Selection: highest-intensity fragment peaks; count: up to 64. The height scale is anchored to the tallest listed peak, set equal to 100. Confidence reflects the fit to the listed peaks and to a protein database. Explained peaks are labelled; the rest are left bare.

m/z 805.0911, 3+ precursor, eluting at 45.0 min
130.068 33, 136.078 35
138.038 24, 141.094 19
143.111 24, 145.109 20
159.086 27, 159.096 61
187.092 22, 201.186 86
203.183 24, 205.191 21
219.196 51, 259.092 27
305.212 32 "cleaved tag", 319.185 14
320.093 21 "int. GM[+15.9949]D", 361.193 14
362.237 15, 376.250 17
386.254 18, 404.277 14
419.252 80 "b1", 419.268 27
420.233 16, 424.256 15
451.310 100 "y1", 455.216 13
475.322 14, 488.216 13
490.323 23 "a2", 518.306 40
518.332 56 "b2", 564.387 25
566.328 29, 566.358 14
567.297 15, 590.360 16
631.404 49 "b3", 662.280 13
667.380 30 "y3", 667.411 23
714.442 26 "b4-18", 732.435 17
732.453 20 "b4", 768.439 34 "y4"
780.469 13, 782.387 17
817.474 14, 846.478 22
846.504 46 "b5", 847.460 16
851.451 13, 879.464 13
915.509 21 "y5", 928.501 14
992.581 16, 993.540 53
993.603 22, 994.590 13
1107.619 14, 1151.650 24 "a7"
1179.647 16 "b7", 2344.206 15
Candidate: [+304.2054]-NVLTNFWGM[+15.9949]DFTTDK[+304.2054] (0.99)
Elemental formula: C95[13C]14H165N25[15N]2O32S | Theoretical neutral mass: 2412.2245 Da | Mass error: +11.2 ppm | Order taken from the database: F6-W7, G8-D10, T13-D14

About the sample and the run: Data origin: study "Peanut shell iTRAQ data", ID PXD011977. The biological source of the sample is Arachis hypogaea. Sample details: run type: fraction series; material: shell; extract: high-pH reversed-phase peptide fraction; itraq channels: mixed treatment conditions. Peptides were generated by digestion with trypsin. The mass spectrometer used for acquisition was TripleTOF 5600.